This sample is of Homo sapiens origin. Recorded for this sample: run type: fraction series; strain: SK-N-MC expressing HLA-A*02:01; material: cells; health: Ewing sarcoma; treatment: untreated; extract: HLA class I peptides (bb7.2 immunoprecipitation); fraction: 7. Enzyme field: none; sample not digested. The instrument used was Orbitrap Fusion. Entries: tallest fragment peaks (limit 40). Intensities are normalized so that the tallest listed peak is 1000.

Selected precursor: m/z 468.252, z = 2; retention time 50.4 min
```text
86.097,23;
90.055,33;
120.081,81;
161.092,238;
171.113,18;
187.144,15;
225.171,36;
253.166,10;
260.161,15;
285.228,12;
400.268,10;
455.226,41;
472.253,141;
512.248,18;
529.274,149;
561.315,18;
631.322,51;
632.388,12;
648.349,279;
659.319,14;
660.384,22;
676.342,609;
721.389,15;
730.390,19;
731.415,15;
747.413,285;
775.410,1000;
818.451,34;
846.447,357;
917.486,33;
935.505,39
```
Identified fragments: 775.410 (b7); 676.342 (b6); 846.447 (b8); 747.413 (a7); 648.349 (a6); 161.092 (y2); 529.274 (b5); 472.253 (b4); 120.081 (immonium F); 455.226 (b4-17); 818.451 (a8); 90.055 (y1); 86.097 (immonium L/I); 512.248 (b5-17); 171.113 (int. VA); 260.161 (y3); 659.319 (b6-17); 253.166 (b2-17)
Proposed sequence: RLSDGFVAA
Confidence: 99%
Alternatives: none
Modified residues: none
Formula: C41H66N12O13
Share of listed intensity explained: 92%
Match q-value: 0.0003